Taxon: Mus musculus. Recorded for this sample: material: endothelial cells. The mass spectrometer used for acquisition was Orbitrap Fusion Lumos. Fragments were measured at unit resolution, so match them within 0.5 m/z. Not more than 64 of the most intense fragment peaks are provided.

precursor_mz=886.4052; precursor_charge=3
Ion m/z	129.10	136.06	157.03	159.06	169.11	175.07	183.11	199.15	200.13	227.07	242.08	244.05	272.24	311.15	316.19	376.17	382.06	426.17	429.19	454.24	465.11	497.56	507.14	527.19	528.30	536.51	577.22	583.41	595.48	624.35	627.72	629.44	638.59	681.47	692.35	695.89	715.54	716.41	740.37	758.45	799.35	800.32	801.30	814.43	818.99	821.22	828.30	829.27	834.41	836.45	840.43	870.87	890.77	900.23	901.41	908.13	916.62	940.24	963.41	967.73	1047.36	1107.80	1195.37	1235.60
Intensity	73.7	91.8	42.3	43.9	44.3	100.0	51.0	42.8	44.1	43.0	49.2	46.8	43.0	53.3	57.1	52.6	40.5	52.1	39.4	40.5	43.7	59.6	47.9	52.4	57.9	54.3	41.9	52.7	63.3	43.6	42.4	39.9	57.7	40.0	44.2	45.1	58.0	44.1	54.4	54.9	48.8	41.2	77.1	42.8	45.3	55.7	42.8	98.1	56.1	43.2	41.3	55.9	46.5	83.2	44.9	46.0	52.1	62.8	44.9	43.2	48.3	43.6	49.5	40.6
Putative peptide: KILAPDM(ox)FTESDDMFAAYFDSAR 0.45 or KILAPDMFTESDDM(ox)FAAYFDSAR 0.40
The doubt is over which residue is modified.
Protein's organism: Mus musculus
Identified fragments (first sequence): 136.06 = immonium Y; 157.03 = y1-H2O; 175.07 = y1; 242.08 = b2; 426.17 = b4; 595.48 = y5; 740.37 = b13(2+); 758.45 = y6; 829.27 = y7; 900.23 = y8; 901.41 = y8 iso1; 1047.36 = y9